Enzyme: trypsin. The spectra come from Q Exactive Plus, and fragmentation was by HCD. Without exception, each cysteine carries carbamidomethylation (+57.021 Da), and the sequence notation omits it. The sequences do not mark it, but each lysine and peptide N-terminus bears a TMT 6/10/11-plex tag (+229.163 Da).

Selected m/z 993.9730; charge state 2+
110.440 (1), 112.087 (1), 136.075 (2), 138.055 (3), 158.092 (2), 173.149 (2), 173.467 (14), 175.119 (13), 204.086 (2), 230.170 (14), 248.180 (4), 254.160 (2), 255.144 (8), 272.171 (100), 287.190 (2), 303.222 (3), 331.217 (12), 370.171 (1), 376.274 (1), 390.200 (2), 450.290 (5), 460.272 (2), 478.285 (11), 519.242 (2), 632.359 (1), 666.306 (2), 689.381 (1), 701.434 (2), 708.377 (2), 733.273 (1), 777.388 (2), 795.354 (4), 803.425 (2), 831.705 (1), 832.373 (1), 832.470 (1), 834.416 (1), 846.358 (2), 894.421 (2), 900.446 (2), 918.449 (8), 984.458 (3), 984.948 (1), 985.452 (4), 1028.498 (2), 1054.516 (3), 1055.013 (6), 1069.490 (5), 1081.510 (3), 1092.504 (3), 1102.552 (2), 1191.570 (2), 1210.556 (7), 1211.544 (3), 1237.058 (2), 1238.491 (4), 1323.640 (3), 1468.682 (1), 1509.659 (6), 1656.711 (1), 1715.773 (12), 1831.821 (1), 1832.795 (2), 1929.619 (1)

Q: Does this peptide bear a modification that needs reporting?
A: Nope.

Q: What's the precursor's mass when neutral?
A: Evaluating 2 × (m/z − 1.00728) gives 1985.931 Da.

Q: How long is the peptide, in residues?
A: Residues: 15.

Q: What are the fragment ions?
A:
112.087 → immonium R-NH3
136.075 → immonium Y
158.092 → y1-NH3
175.119 → y1
230.170 → tag ion
254.160 → y2-H2O
255.144 → y2-NH3
272.171 → y2
303.222 → a1
331.217 → b1
370.171 → y3-NH3
450.290 → a2
460.272 → b2-H2O
478.285 → b2
632.359 → b4
689.381 → b5
777.388 → y6
803.425 → b6
900.446 → b7-H2O
918.449 → b7
985.452 → precursor-NH3(2+)
1069.490 → y8
1081.510 → b8
1210.556 → b9
1323.640 → b10
1468.682 → b11-H2O
1509.659 → y13
1656.711 → y14
1715.773 → b13

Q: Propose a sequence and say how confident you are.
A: TFPGGNDYEIYNDPR
Estimated probability: 99%

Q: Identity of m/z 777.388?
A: m/z 777.388: y6, the last 6 residues (IYNDPR), charge 1+.

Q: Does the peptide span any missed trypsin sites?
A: Missed sites: 0.

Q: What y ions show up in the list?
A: y1, y2, y6, y8, y13 and y14.

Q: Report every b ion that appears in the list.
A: b1, b2, b4, b5, b6, b7, b8, b9, b10 and b13.